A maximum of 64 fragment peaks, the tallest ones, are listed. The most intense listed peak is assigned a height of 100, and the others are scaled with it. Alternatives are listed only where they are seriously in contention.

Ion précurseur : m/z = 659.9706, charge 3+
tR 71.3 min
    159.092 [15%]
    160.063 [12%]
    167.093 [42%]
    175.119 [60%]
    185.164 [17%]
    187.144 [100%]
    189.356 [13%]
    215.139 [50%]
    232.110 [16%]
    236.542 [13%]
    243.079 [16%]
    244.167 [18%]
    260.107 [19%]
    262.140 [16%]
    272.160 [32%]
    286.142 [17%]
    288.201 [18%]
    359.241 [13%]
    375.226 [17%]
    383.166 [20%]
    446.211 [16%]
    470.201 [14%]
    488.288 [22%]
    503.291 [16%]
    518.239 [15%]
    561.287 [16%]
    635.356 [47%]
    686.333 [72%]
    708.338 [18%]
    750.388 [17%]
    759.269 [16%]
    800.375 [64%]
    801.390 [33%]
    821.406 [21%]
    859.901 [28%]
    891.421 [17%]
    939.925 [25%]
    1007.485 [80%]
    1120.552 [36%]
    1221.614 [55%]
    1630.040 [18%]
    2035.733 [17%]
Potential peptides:
* VC[+57.0215]TDSH[+57.0215]TIGEADFEALR - 85%
Modifications: carbamidomethylation on C2 and carbamidomethylation on H6; Calculated monoisotopic mass: 1976.8898 Da; Error: +0.1 ppm; Cleavages seen: 13 of 16; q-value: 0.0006; Precursor neutral mass: 1976.890 Da
Identified fragments: 175.119 = y1; 187.144 = int. TI-CO; 215.139 = int. TI; 232.110 = a2; 260.107 = b2; 272.160 = int. TIG; 288.201 = y2; 359.241 = y3; 383.166 = int. SH[+57.0215]T; 488.288 = y4; 635.356 = y5; 708.338 = y12^2; 750.388 = y6; 800.375 = y14-H2O^2; 821.406 = y7; 859.901 = y15^2; 939.925 = y16^2; 1007.485 = y9; 1120.552 = y10; 1221.614 = y11

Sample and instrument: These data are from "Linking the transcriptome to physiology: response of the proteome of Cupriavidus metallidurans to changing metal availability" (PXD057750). The biological material was derived from Cupriavidus metallidurans CH34. Conditions of this sample: medium: Tris-buffered mineral salt medium with sodium gluconate. The peptides come from proteins digested with trypsin. Precursors were fragmented using HCD; instrument: Orbitrap Exploris 480.